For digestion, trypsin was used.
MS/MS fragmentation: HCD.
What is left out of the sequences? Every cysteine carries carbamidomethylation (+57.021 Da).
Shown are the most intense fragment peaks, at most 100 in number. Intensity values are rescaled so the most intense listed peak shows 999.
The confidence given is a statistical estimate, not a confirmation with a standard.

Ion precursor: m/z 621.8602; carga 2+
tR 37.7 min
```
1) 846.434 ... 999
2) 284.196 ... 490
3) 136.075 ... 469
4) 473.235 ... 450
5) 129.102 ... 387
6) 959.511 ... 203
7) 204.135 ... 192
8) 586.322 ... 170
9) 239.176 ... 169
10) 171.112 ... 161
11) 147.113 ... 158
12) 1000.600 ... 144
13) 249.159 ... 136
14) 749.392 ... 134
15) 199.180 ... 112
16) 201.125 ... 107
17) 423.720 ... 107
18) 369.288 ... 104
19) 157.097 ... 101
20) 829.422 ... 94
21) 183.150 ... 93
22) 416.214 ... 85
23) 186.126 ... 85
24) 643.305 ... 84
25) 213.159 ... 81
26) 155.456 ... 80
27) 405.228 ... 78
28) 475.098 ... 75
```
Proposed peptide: LGILPYLGPDGK (almost certain, 99%)
PTMs: none; Elemental formula: C59H95N13O16; Calculated mass: 1241.7020 Da; Explained intensity: 71%; Backbone bonds with an ion: 8 of 11; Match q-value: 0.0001; Stretches of unproven order: L1-G2, P5-Y6, P9-D10
Annotated peaks: 846.434 (y8); 284.196 (b3); 136.075 (imm. Y); 473.235 (y5); 129.102 (y1-H2O); 959.511 (y9); 204.135 (y2); 586.322 (y6); 171.112 (b2); 147.113 (y1); 423.720 (y8 2+); 416.214 (y4); 643.305 (internal PYLGPD)